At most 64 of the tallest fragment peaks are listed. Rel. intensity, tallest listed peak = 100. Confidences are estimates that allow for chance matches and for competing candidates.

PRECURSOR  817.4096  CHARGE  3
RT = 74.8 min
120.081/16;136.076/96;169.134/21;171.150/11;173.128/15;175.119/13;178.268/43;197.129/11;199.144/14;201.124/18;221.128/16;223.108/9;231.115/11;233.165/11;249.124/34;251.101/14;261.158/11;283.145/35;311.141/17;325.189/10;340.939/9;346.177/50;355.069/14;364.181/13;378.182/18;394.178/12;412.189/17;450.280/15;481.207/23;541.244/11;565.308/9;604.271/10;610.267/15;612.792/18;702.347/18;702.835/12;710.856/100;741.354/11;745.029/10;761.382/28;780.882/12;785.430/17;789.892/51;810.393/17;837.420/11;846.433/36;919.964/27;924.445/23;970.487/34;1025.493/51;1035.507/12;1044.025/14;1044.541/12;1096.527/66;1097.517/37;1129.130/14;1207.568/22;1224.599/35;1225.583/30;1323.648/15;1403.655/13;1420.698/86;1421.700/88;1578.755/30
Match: ISYFTFIGTPVQATNMNDFKR
Confidence: 0.99
Other candidates: none in contention
Formula: C112H168N28O32S
Calculated mass: 2449.2100 Da
Error: -1.2 ppm
Share of listed intensity explained: 82%
Bond coverage: 17 of 20
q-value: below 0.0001
Protein match: Thioredoxin-like protein 1 (Txnl1, Q8CDN6)
Residues: 260-280
Species: Mus musculus
Order taken from the database: I1-S2, M16-N17, F19-K20
Matched peaks: y12 2+ at 710.856 | Imm-Y at 136.076 | y12 isotope at 1421.700 | y12 at 1420.698 | y9 at 1096.527 | y8 at 1025.493 | y14 2+ at 789.892 | b3-H2O at 346.177 | y15 2+ at 846.433 | internal YF-CO at 283.145 | y10 at 1224.599 | internal FT at 249.124 | y17 2+ at 970.487 | y14 at 1578.755 | y13 2+ at 761.382 | y16 2+ at 919.964 | y7 at 924.445 | y10-NH3 at 1207.568 | internal PV-CO at 169.134 | y10 2+ at 612.792 | y12-NH3 2+ at 702.347 | b2 at 201.124 | internal YFT at 412.189 | y6 at 810.393 | internal YF at 311.141 | internal FT-CO at 221.128 | Imm-F at 120.081 | a2 at 173.128 | y3 at 450.280 | y11 at 1323.648 | y18 2+ at 1044.025 | internal SY at 251.101 | b3 at 364.181 | y1 at 175.119 | y12-NH3 at 1403.655 | internal YFT-H2O at 394.178 | y14-H2O 2+ at 780.882 | y18-NH3 2+ at 1035.507 | b6-H2O at 741.354 | y15-H2O 2+ at 837.420 | internal PV at 197.129 | internal FI-CO at 233.165 | internal FI at 261.158 | internal FT-H2O at 231.115 | y10-NH3 2+ at 604.271 | internal PVQ at 325.189 | internal SY-CO at 223.108 | y4 at 565.308

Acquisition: Species sampled: Mus musculus. Experimental condition: material: kidney; time: adult; extract: 80S ribosome (monosome) proteins. Digestion enzyme: trypsin. The mass spectrometer used was Orbitrap Fusion Lumos, with HCD as the fragmentation method.